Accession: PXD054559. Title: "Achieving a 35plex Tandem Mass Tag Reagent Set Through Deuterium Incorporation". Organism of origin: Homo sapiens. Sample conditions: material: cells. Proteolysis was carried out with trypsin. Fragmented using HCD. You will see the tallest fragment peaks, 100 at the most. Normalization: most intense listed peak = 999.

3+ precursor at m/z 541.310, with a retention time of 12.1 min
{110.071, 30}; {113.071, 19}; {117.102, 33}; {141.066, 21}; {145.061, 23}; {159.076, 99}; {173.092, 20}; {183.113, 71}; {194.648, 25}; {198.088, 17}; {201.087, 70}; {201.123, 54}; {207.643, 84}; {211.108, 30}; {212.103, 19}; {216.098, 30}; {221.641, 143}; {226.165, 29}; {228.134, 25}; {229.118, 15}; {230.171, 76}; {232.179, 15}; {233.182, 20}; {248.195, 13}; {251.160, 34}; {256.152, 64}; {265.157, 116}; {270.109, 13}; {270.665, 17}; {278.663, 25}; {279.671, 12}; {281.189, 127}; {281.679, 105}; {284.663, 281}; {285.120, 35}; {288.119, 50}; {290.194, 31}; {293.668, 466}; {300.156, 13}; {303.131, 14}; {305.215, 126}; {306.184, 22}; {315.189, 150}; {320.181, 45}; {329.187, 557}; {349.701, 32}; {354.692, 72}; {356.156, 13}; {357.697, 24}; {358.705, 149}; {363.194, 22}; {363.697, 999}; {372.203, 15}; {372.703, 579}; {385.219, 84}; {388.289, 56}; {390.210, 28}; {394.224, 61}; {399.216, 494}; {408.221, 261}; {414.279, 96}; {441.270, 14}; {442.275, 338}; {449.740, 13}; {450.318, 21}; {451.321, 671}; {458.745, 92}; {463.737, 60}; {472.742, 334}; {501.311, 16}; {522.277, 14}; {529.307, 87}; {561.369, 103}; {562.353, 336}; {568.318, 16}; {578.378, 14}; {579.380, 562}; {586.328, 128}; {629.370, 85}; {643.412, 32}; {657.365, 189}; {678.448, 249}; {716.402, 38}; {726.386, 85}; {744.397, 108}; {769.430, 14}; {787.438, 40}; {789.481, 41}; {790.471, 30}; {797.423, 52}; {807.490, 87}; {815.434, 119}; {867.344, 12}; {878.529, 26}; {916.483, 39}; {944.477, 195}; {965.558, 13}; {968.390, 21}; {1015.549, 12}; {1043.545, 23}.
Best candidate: (tmtpro)-HSGASAEVQK(tmtpro)
How sure: very strong
PTMs: a TMTpro tag on the N-terminus and a TMTpro tag on K10
Cleavages seen: 9 of 9
Protein: DnaJ homolog subfamily C member 7 (DNAJC7, Q99615)
Position in protein: 413-422
What each peak is:
imm H 110.071
int AS-H2O 141.066
int SG 145.061
int AS 159.076
int AE-CO 173.092
int SGA-H2O 198.088
int AE 201.087
int EV-CO 201.123
int EV-H2O 211.108
int SGA 216.098
b1 2+ 221.641
y1 2+ 226.165
int VQ 228.134
int EV 229.118
b2-H2O 2+ 256.152
b2 2+ 265.157
int SAE-H2O 270.109
y2-NH3 2+ 281.679
b3-H2O 2+ 284.663
int SAE 288.119
y2 2+ 290.194
b3 2+ 293.668
int AEV 300.156
int SGAS 303.131
whole tag 305.215
b4-H2O 2+ 320.181
b4 2+ 329.187
b5-H2O 2+ 363.697
b5 2+ 372.703
y9 3+ 394.224
b6-H2O 2+ 399.216
b6 2+ 408.221
a1 414.279
b1 442.275
y1 451.321
b7-H2O 2+ 463.737
b7 2+ 472.742
a2 501.311
b8 2+ 522.277
b2 529.307
y2-H2O 561.369
y2-NH3 562.353
b3-H2O 568.318
y2 579.380
b3 586.328
a4 629.370
b4 657.365
y3 678.448
a5 716.402
b5-H2O 726.386
b5 744.397
a6 787.438
y4-H2O 789.481
y4-NH3 790.471
b6-H2O 797.423
y4 807.490
b6 815.434
y5 878.529
a7 916.483
b7 944.477
y6 965.558
a8 1015.549
b8 1043.545